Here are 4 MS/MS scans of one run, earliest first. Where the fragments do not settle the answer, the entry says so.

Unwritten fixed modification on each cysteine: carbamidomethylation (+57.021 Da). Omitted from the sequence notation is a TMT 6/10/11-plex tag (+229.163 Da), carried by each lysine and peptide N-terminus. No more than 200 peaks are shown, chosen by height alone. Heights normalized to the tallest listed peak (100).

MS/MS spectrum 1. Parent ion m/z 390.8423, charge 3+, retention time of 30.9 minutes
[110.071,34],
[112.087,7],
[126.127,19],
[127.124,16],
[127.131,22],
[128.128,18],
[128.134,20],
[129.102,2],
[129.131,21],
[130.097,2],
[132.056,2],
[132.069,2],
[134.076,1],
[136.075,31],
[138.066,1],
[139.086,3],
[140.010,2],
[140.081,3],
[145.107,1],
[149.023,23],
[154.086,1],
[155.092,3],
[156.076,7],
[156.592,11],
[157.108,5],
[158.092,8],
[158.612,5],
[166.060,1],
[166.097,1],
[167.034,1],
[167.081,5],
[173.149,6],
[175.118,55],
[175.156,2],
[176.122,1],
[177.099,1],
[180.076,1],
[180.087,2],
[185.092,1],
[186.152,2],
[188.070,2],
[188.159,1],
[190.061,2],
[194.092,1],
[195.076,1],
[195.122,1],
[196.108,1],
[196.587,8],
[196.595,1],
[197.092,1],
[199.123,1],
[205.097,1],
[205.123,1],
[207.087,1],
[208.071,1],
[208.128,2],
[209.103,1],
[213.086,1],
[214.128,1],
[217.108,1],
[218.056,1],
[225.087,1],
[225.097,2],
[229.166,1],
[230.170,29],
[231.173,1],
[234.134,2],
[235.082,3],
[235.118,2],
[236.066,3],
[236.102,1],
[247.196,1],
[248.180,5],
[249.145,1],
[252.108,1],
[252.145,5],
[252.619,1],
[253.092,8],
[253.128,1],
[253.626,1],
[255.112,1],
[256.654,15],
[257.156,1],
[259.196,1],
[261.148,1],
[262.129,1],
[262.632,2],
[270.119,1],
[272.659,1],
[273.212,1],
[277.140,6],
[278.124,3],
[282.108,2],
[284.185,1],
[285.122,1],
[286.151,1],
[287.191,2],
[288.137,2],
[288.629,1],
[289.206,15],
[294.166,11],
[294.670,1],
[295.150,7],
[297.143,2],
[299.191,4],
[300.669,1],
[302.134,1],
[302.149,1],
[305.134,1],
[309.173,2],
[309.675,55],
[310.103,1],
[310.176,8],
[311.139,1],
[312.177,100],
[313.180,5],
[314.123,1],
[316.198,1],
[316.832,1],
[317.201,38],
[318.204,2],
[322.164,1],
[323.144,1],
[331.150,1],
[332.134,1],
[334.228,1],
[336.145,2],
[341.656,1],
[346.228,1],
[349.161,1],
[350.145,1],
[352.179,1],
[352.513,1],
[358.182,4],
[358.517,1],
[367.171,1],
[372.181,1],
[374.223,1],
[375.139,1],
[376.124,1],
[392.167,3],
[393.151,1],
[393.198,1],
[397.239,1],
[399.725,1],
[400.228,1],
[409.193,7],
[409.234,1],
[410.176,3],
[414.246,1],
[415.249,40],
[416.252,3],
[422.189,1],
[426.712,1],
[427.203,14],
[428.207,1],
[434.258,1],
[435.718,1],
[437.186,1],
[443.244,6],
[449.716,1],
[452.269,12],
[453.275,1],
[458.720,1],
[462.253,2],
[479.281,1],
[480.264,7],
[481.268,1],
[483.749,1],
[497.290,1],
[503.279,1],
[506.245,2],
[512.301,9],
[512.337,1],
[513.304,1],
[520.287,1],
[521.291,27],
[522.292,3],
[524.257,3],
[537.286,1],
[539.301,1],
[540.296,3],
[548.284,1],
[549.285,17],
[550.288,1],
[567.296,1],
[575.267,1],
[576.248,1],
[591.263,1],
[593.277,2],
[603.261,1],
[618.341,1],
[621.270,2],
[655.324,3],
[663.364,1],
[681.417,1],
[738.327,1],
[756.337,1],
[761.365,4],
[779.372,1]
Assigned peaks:
m/z 110.07: Imm-H
m/z 112.09: Imm-R-NH3
m/z 126.13: reporter
m/z 127.12: reporter
m/z 127.13: reporter
m/z 128.13: reporter
m/z 128.13: reporter
m/z 129.13: reporter
m/z 136.08: Imm-Y
m/z 156.59: y2++
m/z 157.11: y1-H2O
m/z 158.09: y1-NH3
m/z 175.12: y1
m/z 176.12: y1 iso1
m/z 185.09: internal PD-CO
m/z 213.09: internal PD
m/z 225.10: internal DH-CO
m/z 230.17: whole tag
m/z 231.17: whole tag iso1
m/z 253.09: internal DH
m/z 253.63: y4-H2O++
m/z 262.63: y4++
m/z 289.21: a1
m/z 294.17: y2-H2O
m/z 295.15: y2-NH3
m/z 297.14: y5-H3PO4++
m/z 312.18: y2
m/z 313.18: y2 iso1
m/z 317.20: b1
m/z 318.20: b1 iso1
m/z 350.15: internal PDH
m/z 358.18: precursor-H3PO4+++
m/z 358.52: precursor-H3PO4+++ iso1
m/z 409.19: y3-H2O
m/z 410.18: y3-NH3
m/z 427.20: y3
m/z 428.21: y3 iso1
m/z 449.72: b6-H3PO4++
m/z 452.27: a2
m/z 453.28: a2 iso1
m/z 462.25: b2-H2O
m/z 480.26: b2
m/z 481.27: b2 iso1
m/z 506.25: y4-H2O
m/z 524.26: y4
m/z 549.29: b3-H3PO4
m/z 550.29: b3-H3PO4 iso1
m/z 593.28: y5-H3PO4
m/z 756.34: y6-H3PO4
m/z 761.37: b5-H3PO4
Top hit: SYS(ph)PDHR
How sure: 99%
Alternatives: none
PTMs: phosphorylation on S3; Chemical formula: C44[13C]4H73N13[15N]O18P; Precursor error: -1.6 ppm; Backbone bonds with an ion: 6 of 6; Order not fixed by the main ion series: none

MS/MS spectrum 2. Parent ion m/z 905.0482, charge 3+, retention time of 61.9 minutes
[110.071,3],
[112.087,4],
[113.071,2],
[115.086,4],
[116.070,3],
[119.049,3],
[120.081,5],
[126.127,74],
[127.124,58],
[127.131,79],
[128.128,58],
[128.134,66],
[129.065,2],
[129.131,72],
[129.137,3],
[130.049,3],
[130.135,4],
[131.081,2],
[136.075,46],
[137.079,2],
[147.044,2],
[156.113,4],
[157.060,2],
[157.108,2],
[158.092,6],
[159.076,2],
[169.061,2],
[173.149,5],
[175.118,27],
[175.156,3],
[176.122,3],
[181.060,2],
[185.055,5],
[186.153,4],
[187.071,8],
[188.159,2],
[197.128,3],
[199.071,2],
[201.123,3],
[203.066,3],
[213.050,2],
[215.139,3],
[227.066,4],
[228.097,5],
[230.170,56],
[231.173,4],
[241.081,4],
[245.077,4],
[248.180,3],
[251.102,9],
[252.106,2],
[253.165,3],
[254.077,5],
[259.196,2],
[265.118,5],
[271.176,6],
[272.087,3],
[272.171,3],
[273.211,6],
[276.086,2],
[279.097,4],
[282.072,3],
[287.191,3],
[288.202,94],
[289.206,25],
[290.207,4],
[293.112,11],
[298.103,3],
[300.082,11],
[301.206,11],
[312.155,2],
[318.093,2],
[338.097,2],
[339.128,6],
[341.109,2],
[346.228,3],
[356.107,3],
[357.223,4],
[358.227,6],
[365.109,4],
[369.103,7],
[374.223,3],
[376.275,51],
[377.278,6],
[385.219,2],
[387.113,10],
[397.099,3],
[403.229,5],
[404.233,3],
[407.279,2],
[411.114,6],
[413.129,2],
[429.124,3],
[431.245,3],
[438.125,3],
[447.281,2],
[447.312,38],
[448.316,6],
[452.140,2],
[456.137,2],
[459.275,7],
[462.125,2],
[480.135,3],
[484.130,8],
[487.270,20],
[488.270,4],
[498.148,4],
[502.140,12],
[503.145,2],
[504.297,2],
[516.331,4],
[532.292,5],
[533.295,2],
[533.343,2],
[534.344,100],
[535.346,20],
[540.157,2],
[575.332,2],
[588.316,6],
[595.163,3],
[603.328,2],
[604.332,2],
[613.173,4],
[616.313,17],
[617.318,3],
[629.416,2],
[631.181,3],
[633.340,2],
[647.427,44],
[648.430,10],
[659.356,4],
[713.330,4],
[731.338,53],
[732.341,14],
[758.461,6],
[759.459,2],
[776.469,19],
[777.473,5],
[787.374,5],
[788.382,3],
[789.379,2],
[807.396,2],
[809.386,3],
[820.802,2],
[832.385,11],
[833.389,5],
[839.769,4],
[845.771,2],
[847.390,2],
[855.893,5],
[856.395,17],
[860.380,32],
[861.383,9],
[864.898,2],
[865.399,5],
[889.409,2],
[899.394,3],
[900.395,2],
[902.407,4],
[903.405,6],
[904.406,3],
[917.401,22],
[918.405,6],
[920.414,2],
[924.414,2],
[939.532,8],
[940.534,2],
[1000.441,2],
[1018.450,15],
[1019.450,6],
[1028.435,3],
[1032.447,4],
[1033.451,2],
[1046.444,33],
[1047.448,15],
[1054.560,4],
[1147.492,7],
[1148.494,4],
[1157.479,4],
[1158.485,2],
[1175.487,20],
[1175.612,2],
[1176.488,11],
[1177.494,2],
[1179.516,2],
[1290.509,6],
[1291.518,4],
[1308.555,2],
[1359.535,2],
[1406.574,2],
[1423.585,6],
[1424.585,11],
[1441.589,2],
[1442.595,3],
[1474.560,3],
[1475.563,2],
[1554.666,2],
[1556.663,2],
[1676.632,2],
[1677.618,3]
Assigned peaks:
m/z 126.13: reporter
m/z 127.12: reporter
m/z 127.13: reporter
m/z 128.13: reporter
m/z 128.13: reporter
m/z 129.13: reporter
m/z 129.14: reporter
m/z 130.14: reporter
m/z 131.08: internal SA-CO
m/z 136.08: Imm-Y
m/z 137.08: Imm-Y iso1
m/z 159.08: internal SA
m/z 169.06: internal GE-H2O
m/z 185.06: internal DS-H2O
m/z 187.07: internal GE
m/z 201.12: internal IS
m/z 203.07: internal DS
m/z 227.07: internal ED-H2O
m/z 230.17: whole tag
m/z 231.17: whole tag iso1
m/z 245.08: internal ED
m/z 251.10: internal DY-CO
m/z 252.11: internal DY-CO iso1
m/z 265.12: internal YE-CO
m/z 273.21: a1
m/z 279.10: internal DY
m/z 293.11: internal YE
m/z 300.08: internal DSD-H2O
m/z 301.21: b1
m/z 318.09: internal DSD
m/z 358.23: b2
m/z 376.28: y1
m/z 377.28: y1 iso1
m/z 447.31: y2
m/z 448.32: y2 iso1
m/z 459.28: a3
m/z 487.27: b3
m/z 488.27: b3 iso1
m/z 516.33: y3-H2O
m/z 534.34: y3
m/z 535.35: y3 iso1
m/z 588.32: a4
m/z 616.31: b4
m/z 617.32: b4 iso1
m/z 629.42: y4-H2O
m/z 647.43: y4
m/z 648.43: y4 iso1
m/z 713.33: b5-H2O
m/z 731.34: b5
m/z 732.34: b5 iso1
m/z 758.46: y5-H2O
m/z 759.46: y5-H2O iso1
m/z 776.47: y5
m/z 777.47: y5 iso1
m/z 832.39: a6
m/z 833.39: a6 iso1
m/z 860.38: b6
m/z 861.38: b6 iso1
m/z 889.41: a7
m/z 899.39: b7-H2O
m/z 900.40: b7-H2O iso1
m/z 917.40: b7
m/z 918.41: b7 iso1
m/z 939.53: y6
m/z 940.53: y6 iso1
m/z 1018.45: a8
m/z 1019.45: a8 iso1
m/z 1028.44: b8-H2O
m/z 1046.44: b8
m/z 1047.45: b8 iso1
m/z 1054.56: y7
m/z 1147.49: a9
m/z 1148.49: a9 iso1
m/z 1157.48: b9-H2O
m/z 1158.49: b9-H2O iso1
m/z 1175.49: b9
m/z 1176.49: b9 iso1
m/z 1177.49: b9 iso2
m/z 1290.51: b10
m/z 1291.52: b10 iso1
m/z 1359.54: b11-H3PO4
m/z 1474.56: b12-H3PO4
m/z 1475.56: b12-H3PO4 iso1
m/z 1676.63: b14-H3PO4
Top hit: AGEEDEGEEDS(ph)DSDYEISAK
How sure: 50%
Alternatives: AGEEDEGEEDSDS(ph)DYEISAK (45%)
These differ only in where the modification sits.

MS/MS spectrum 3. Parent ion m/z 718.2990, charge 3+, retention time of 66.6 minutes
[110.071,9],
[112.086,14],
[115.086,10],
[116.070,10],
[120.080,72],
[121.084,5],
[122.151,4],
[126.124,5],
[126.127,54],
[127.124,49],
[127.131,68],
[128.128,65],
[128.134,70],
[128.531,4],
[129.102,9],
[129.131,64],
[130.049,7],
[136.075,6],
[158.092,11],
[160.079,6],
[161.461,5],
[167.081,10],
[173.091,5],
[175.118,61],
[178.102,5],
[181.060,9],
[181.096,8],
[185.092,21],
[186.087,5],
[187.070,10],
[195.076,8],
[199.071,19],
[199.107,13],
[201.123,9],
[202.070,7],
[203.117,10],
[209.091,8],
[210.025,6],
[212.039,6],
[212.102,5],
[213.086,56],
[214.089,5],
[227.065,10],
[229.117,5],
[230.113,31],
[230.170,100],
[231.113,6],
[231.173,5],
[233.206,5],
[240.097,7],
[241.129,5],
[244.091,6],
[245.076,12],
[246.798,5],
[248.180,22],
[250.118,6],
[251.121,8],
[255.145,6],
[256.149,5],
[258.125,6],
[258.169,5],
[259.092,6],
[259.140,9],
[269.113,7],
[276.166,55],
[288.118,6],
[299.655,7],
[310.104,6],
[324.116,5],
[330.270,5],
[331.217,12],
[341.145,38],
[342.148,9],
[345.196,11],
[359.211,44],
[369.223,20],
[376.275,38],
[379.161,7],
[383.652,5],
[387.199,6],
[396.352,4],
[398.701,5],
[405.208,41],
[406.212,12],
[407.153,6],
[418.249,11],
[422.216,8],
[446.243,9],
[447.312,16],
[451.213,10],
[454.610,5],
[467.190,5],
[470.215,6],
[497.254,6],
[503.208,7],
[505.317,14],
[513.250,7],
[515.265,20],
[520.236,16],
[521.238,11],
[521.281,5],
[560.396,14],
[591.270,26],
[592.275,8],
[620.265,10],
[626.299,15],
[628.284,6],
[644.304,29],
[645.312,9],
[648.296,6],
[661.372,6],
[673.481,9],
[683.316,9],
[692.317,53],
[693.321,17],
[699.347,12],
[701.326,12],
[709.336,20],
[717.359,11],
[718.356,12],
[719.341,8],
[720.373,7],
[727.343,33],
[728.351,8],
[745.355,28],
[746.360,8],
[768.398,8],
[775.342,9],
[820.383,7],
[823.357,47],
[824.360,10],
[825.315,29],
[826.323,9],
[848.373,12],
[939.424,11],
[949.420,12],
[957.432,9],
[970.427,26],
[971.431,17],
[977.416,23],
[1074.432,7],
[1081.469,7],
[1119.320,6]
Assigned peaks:
m/z 112.09: Imm-R-NH3
m/z 120.08: Imm-F
m/z 121.08: Imm-F iso1
m/z 126.12: reporter
m/z 126.13: reporter
m/z 127.12: reporter
m/z 127.13: reporter
m/z 128.13: reporter
m/z 128.13: reporter
m/z 129.13: reporter
m/z 158.09: y1-NH3
m/z 175.12: y1
m/z 230.17: whole tag
m/z 231.17: whole tag iso1
m/z 259.14: y2-NH3
m/z 276.17: y2
m/z 288.12: internal TAD
m/z 331.22: a1
m/z 341.15: internal PDQ
m/z 342.15: internal PDQ iso1
m/z 359.21: b1
m/z 387.20: y3-H2O
m/z 405.21: y3
m/z 406.21: y3 iso1
m/z 418.25: a2
m/z 446.24: b2
m/z 503.21: y4-NH3
m/z 515.27: b3-H3PO4
m/z 520.24: y4
m/z 521.24: y4 iso1
m/z 591.27: y5
m/z 592.28: y5 iso1
m/z 644.30: b4-H3PO4
m/z 645.31: b4-H3PO4 iso1
m/z 692.32: y6
m/z 693.32: y6 iso1
m/z 745.36: b5-H3PO4
m/z 746.36: b5-H3PO4 iso1
m/z 823.36: y7
m/z 824.36: y7 iso1
m/z 825.32: b5-H2O
m/z 826.32: b5-H2O iso1
m/z 957.43: b7-H3PO4
m/z 970.43: y8
m/z 971.43: y8 iso1
Top hit: ESS(ph)ETPDQFMTADETR
How sure: 70%
Alternatives: ESSET(ph)PDQFMTADETR (15%)
These differ only in where the modification sits.

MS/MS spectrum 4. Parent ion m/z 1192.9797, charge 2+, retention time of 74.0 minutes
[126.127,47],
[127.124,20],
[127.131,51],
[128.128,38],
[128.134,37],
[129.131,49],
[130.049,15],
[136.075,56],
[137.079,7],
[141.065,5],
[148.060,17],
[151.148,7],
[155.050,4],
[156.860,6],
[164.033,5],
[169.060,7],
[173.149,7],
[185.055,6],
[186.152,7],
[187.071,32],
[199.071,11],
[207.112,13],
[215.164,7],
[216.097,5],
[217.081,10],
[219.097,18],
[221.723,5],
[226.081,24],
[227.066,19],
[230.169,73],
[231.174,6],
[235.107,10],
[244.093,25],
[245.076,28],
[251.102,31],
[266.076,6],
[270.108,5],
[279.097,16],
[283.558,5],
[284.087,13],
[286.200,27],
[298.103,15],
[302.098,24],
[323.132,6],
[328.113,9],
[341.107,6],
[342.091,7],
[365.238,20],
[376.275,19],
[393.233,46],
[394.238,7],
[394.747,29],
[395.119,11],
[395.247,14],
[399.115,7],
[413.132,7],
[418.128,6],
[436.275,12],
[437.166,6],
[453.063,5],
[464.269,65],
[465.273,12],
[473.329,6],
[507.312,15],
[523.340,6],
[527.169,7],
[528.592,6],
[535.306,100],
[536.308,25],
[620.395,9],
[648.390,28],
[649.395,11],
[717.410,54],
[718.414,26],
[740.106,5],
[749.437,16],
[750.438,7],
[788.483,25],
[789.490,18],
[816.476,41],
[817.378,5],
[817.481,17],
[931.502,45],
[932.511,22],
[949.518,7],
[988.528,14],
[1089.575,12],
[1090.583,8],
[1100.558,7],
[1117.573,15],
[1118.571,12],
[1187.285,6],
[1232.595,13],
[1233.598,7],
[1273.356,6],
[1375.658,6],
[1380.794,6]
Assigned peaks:
m/z 126.13: reporter
m/z 127.12: reporter
m/z 127.13: reporter
m/z 128.13: reporter
m/z 128.13: reporter
m/z 129.13: reporter
m/z 130.05: y1-H2O
m/z 136.08: Imm-Y
m/z 137.08: Imm-Y iso1
m/z 148.06: y1
m/z 169.06: internal GE-H2O
m/z 187.07: internal GE
m/z 207.11: internal YA-CO
m/z 216.10: internal EN-CO
m/z 217.08: internal ED-CO
m/z 219.10: y2
m/z 226.08: internal EN-H2O
m/z 227.07: internal ED-H2O
m/z 230.17: whole tag
m/z 231.17: whole tag iso1
m/z 235.11: internal YA
m/z 244.09: internal EN
m/z 245.08: internal ED
m/z 251.10: internal DY-CO
m/z 279.10: internal DY
m/z 284.09: internal DGE-H2O
m/z 302.10: internal DGE
m/z 365.24: a1
m/z 393.23: b1
m/z 394.24: b1 iso1
m/z 436.28: a2
m/z 464.27: b2
m/z 465.27: b2 iso1
m/z 507.31: a3
m/z 535.31: b3
m/z 536.31: b3 iso1
m/z 620.40: a4
m/z 648.39: b4
m/z 649.40: b4 iso1
m/z 717.41: b5-H3PO4
m/z 718.41: b5-H3PO4 iso1
m/z 816.48: b6-H3PO4
m/z 817.48: b6-H3PO4 iso1
m/z 931.50: b7-H3PO4
m/z 932.51: b7-H3PO4 iso1
m/z 988.53: b8-H3PO4
m/z 1117.57: b9-H3PO4
m/z 1118.57: b9-H3PO4 iso1
m/z 1232.60: b10-H3PO4
m/z 1233.60: b10-H3PO4 iso1
Top hit: YAALS(ph)VDGEDENEGEDYAE
How sure: 99%
Alternatives: none
PTMs: phosphorylation on S5; Chemical formula: C94[13C]4H143N21[15N]O45P; Precursor error: +1.2 ppm; Backbone bonds with an ion: 6 of 18; Order not fixed by the main ion series: S5-Y17

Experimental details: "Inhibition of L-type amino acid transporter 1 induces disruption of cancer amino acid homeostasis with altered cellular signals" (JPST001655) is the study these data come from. Sample species: Homo sapiens. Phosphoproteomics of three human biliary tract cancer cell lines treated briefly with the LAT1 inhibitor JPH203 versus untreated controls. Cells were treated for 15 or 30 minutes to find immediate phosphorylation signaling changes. Experimental condition: material: biliary tract cancer cells; strain: KKU-100; time: 15 min; extract: Fe(III)-IMAC phosphopeptide enrichment. Peptides were produced with trypsin as the protease. Spectra were acquired on Q Exactive.